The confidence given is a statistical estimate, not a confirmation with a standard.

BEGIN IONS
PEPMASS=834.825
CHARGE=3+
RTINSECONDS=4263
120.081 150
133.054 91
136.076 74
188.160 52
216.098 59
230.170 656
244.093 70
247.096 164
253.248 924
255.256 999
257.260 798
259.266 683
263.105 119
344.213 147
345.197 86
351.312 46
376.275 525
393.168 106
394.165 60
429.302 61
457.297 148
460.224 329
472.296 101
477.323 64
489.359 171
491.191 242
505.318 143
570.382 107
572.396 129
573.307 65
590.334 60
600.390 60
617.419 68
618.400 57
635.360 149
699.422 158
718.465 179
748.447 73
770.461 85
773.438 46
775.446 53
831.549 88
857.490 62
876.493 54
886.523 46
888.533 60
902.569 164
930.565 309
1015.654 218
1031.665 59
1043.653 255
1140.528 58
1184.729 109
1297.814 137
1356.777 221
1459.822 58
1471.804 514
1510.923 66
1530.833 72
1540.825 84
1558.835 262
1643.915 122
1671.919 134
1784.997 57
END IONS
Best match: [+229.1629]-DDLK[+229.1629]LPTDDSLLTQIK[+229.1629] - near certain
Mods: a TMT 6/10/11-plex tag on the N-terminus, a TMT 6/10/11-plex tag on K4 and a TMT 6/10/11-plex tag on K16; Molecular formula: C103[13C]12H195N22[15N]3O35; Monoisotopic mass: 2501.4561 Da; Bond coverage: 13 of 15; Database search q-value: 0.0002; Measured neutral mass: 2501.453 Da; Order not fixed by the main ion series: P6-D8
What each peak is: y1 (376.275); y2 (489.359); y3 (617.419); y4 (718.465); y5 (831.549); y7 (1031.665); y11 (1459.822); b1 (345.197); b2 (460.224); b3 (573.307); b4 (930.565); b5 (1043.653); b8 (1356.777); b9 (1471.804); b10 (1558.835); b11 (1671.919); b12 (1784.997); y3-NH3 (600.390); b10-H2O (1540.825); a4 (902.569); a5 (1015.654); a10 (1530.833); a11 (1643.915); intact tag (230.170)

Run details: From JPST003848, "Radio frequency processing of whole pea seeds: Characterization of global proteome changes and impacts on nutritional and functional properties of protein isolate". Taxonomy: Lathyrus oleraceus subsp. oleraceus. Sample conditions: material: seed protein isolate. Proteins were cut into peptides with trypsin. The instrument was Q Exactive.